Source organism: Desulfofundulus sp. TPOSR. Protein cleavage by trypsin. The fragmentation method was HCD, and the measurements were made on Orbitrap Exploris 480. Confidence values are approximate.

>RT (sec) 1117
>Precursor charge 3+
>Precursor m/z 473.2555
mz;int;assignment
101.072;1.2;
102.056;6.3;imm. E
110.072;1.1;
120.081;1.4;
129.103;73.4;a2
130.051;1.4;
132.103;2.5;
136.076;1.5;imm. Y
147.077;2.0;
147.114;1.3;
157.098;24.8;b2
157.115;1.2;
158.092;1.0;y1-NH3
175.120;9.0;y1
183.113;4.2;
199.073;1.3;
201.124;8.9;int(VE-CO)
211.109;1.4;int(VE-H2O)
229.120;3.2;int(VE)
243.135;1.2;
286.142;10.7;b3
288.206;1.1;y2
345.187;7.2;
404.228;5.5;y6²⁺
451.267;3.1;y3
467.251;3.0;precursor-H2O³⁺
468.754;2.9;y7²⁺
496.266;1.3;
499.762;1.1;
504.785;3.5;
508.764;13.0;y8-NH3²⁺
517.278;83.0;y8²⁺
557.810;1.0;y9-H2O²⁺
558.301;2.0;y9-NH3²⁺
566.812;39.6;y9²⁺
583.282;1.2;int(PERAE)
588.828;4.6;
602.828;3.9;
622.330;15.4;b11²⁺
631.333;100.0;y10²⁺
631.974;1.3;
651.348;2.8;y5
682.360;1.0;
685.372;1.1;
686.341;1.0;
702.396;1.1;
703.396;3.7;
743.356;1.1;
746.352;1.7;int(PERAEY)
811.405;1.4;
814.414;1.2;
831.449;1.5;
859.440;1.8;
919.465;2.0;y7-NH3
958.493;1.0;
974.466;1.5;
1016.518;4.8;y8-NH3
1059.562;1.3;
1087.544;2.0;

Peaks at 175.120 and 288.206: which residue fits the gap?
Here the gap is 113.086, a match for leucine or isoleucine (L/I) with its residue mass of 113.084.

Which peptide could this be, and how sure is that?
GVEVPERAEYIR
Probability: 0.99
Close rivals: nothing close